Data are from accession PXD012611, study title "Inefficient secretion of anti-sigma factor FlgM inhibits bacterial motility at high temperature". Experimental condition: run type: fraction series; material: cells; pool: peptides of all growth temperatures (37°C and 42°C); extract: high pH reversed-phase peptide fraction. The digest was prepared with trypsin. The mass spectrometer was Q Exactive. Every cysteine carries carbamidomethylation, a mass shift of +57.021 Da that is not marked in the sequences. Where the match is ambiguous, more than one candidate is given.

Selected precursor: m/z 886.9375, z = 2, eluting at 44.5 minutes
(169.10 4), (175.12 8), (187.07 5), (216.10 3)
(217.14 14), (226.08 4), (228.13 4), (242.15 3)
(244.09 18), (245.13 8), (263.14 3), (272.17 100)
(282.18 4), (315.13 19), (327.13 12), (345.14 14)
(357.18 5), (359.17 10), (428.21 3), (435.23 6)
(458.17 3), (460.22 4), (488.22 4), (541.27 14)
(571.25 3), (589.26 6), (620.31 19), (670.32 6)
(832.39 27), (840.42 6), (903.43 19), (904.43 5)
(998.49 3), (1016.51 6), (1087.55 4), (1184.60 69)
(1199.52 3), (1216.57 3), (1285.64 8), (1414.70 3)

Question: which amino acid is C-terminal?
R (arginine).

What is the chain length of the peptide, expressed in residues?
16 amino acid residues.

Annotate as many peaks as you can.
175.12 -> y1 +R | 435.23 -> y3 +PY | 620.31 -> y5 +GQ | 832.39 -> y7 +PD | 903.43 -> y8 +A | 1016.51 -> y9 +L | 1087.55 -> y10 +A | 1184.60 -> y11 +P | 1285.64 -> y12 +T | 1414.70 -> y13 +E | 245.13 -> b2 +ML | 359.17 -> b3 +N | 488.22 -> b4 +E | 589.26 -> b5 +T | 571.25 -> b5-H2O | 217.14 -> a2 | 460.22 -> a4 | 169.10 -> internal PA | 216.10 -> internal NE-CO | 226.08 -> internal NE-H2O | 228.13 -> internal LN | 244.09 -> internal NE | 282.18 -> internal PAL | 327.13 -> internal NET-H2O | 345.14 -> internal NET | 357.18 -> internal LNE

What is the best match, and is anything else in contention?
MLNETPALAPDGQPYR (confidence 0.99)

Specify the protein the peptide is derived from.
Aldose 1-epimerase (galM, P0A9C3), residues 1 to 16.